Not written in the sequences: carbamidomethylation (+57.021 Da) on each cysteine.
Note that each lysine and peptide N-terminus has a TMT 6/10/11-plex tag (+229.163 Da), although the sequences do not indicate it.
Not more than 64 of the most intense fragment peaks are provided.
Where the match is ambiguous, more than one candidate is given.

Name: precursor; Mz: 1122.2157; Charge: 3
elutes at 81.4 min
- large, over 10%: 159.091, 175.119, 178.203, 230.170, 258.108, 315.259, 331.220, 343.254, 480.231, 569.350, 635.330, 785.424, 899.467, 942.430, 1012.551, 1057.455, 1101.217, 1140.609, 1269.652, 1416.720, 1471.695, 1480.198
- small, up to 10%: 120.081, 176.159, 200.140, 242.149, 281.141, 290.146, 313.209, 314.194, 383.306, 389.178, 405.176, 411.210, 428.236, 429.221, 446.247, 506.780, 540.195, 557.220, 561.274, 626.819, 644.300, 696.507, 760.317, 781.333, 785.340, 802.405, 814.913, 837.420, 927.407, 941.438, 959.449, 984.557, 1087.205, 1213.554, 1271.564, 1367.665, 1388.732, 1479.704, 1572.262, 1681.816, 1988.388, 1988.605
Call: LPESENLQEFWANLIGGVDM[Oxidation]VTDDDRR, probability 0.99
Elemental formula: C142[13C]4H227N38[15N]O50S | Calculated monoisotopic mass: 3363.6244 Da | Precursor error: +0.3 ppm | Cleavages seen: 13 of 26 | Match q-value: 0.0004 | Species: Mus musculus | Stretches of unproven order: P2-E3, S4-E5, W11-V21, T22-D23
Marked peaks: 120.081 F immonium, 159.091 W immonium, 175.119 y1, 230.170 tag ion, 242.149 LQ internal, 258.108 QE internal, 281.141 y4²⁺, 313.209 y2-H2O, 314.194 y2-NH3, 315.259 a1, 331.220 y2, 343.254 b1, 389.178 y6²⁺, 405.176 QEF internal, 428.236 y3-H2O, 429.221 y3-NH3, 446.247 y3, 557.220 PESEN internal, 561.274 y4, 569.350 b3, 760.317 y6-NH3, 785.424 b5, 899.467 b6, 959.449 y8-CH4SO, 984.557 a7, 1012.551 b7, 1140.609 b8, 1269.652 b9, 1388.732 a10, 1416.720 b10

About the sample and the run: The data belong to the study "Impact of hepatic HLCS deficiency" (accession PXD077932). The sample analysed here came from Mus musculus. Sample conditions: run type: fraction series; material: liver; genotype: Hlcs floxed; time: 24 h fasted; tmt mix: eGFP-injected control and iCre-injected Hlcs liver knockout; fraction: 9. The peptides result from digestion with trypsin. For these measurements the instrument was Orbitrap Fusion Lumos and fragmentation was done by HCD.